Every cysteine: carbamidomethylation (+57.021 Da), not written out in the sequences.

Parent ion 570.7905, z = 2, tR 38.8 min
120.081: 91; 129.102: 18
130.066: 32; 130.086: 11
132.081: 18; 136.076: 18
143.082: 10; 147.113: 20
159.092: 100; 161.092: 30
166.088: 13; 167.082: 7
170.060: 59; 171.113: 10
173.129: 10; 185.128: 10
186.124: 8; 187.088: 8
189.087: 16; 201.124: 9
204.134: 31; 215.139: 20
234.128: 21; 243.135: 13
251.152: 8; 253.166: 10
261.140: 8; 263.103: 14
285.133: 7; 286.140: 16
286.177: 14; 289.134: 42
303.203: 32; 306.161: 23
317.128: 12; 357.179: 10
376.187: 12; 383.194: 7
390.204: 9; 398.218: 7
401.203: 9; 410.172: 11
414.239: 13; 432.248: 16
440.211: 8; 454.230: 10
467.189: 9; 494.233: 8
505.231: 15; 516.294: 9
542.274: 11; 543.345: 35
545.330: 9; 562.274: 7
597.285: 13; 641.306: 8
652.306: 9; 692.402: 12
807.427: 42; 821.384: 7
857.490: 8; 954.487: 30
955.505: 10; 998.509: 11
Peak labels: y1+ +K at 147.113; y2+ +G at 204.134; y3+ +V at 303.203; y4+ +E at 432.248; y5+ +I at 545.330; y6+ +F at 692.402; y7+ +D at 807.427; y8+ +F at 954.487; y1-H2O+ at 129.102; y1-NH3+ at 130.086; y2-H2O+ at 186.124; y3-NH3+ at 286.177; y4-H2O+ at 414.239; a2+ at 306.161; precursor-NH3++ at 562.274; internal EVG at 286.140; internal DFI at 376.187; internal FIE at 390.204; internal FDF at 410.172; internal DFIE at 505.231; F immonium at 120.081; W immonium at 159.092
Candidates, best first:
* WFDFIEVGK - 99%
Precursor error: +1.1 ppm
Intensity explained: 48%
Measured neutral mass: 1139.566 Da

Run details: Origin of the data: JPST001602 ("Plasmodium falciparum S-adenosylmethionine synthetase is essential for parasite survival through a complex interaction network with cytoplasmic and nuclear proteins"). Sample details: organism: Plasmodium falciparum; strain: NF54; extract: streptavidin pull-down of biotinylated proteins; method: nanoLC-MS/MS Orbitrap Exploris 480 DDA positive mode. Proteolysis was carried out with trypsin. Acquired with HCD fragmentation.